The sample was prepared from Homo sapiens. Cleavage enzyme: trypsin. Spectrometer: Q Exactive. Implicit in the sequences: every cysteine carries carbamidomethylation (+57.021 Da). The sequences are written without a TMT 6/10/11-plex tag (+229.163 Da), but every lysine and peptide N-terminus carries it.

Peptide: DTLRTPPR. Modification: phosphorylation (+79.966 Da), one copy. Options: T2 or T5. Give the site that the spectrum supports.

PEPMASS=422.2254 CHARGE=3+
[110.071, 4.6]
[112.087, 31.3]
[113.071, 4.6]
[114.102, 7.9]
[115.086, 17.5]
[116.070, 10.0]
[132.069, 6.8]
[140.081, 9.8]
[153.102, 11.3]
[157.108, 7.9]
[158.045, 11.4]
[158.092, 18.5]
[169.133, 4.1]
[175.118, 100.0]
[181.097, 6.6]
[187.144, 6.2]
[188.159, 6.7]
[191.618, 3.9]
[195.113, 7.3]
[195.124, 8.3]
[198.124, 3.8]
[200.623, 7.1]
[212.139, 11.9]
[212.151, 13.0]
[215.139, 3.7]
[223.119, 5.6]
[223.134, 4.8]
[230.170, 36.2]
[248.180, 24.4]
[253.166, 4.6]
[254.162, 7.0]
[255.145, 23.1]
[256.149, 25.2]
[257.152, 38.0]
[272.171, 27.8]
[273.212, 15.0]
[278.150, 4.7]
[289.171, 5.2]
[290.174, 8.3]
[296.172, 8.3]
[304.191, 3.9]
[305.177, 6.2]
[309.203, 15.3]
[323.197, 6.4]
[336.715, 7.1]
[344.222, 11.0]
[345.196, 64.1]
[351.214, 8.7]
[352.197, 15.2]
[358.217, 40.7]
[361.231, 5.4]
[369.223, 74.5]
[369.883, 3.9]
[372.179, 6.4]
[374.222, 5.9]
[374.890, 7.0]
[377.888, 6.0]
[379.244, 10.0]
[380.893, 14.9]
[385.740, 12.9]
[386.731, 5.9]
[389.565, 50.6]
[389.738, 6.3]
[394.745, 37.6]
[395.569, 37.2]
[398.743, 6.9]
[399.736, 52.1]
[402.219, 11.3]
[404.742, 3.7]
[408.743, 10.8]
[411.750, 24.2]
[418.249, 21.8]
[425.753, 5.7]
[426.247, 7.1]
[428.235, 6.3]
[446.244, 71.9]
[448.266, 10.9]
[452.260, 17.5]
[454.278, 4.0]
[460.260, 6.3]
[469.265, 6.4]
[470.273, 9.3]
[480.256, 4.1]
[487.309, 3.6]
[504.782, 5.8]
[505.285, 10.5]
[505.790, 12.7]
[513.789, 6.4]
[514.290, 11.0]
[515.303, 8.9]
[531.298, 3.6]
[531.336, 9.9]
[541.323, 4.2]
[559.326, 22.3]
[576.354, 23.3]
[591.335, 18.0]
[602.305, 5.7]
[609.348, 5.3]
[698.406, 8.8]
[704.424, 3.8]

What is seen for b4(2+) at 358.217, b2 at 446.244 and b3 at 559.326 fits T5 and does not fit T2. The site is T5: DTLRT[Phospho]PPR.

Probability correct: 99%
Identified fragments: imm(R-NH3) 112.09, y1-H2O 157.11, y1-NH3 158.09, y1 175.12, int. TL-CO 187.14, int. PP 195.11, int. TL 215.14, whole tag 230.17, y2-H2O 254.16, y2-NH3 255.15, y2 272.17, b1 345.20, y3-H2O 351.21, y3-NH3 352.20, b4(2+) 358.22, y3 369.22, p-H3PO4(3+) 389.57, b5-H3PO4(2+) 399.74, y7-H3PO4(2+) 411.75, a2 418.25, b2-H2O 428.24, b2 446.24, b6-H3PO4(2+) 448.27, y4-H3PO4 452.26, a3 531.34, b3 559.33, b4-NH3 698.41